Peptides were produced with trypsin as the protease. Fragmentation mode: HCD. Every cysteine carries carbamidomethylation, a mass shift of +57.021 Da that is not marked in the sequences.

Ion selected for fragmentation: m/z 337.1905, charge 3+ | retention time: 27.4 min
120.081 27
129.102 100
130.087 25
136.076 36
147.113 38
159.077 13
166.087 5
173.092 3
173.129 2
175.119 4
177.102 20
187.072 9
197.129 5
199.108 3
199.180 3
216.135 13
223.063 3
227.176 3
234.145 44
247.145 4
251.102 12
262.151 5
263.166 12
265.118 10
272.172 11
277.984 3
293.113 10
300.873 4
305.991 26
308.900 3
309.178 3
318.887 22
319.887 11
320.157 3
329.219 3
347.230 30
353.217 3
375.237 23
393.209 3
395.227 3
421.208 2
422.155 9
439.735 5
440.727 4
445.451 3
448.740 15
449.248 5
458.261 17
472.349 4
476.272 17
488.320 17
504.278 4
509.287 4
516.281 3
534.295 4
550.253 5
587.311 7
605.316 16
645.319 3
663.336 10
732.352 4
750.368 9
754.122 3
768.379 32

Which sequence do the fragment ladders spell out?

The 3+ precursor at m/z 337.1905 corresponds to a neutral mass of 1008.550 Da.

y series, C-terminal residue first, counted from water plus a proton (19.018):
y1 147.113: +128.095 = K
y2 234.145: +87.032 = S
y3 347.230: +113.085 = L/I
y4 476.272: +129.042 = E
y5 605.316: +129.044 = E
y6 768.379: +163.063 = Y
How far from the last y ion to MH+? 241.18 = a gap that may be K + L/I (this step gives no order)

Stepping through the b ions from the N-terminus, beginning from a proton (1.007):
b? 534.295: +533.288 = an unassigned stretch
b? 663.336: +129.041 = E
Whole peptide (MH+, less water) minus the last b ion: 328.21 = an unassigned stretch

So far the sequence reads [gap 241.18]YEELSK, with masses in place of the unread parts. Each L may be isoleucine.

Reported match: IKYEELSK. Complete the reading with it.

241.18 = IK (calculated 241.179)
Whole peptide: calculated 1008.549 Da, measured 1008.550.

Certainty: 99%
Assignments: 129.102: y(1)-H2O; 130.087: y(1)-NH3; 136.076: immonium Y; 147.113: y(1); 216.135: y(2)-H2O; 234.145: y(2); 265.118: int(YE-CO); 293.113: int(YE); 329.219: y(3)-H2O; 347.230: y(3); 421.208: int(KYE); 422.155: int(YEE); 439.735: y(7)-H2O 2+; 448.740: y(7) 2+; 458.261: y(4)-H2O; 476.272: y(4); 516.281: b(4)-H2O; 534.295: b(4); 550.253: int(KYEE); 605.316: y(5); 663.336: b(5); 750.368: y(6)-H2O; 768.379: y(6)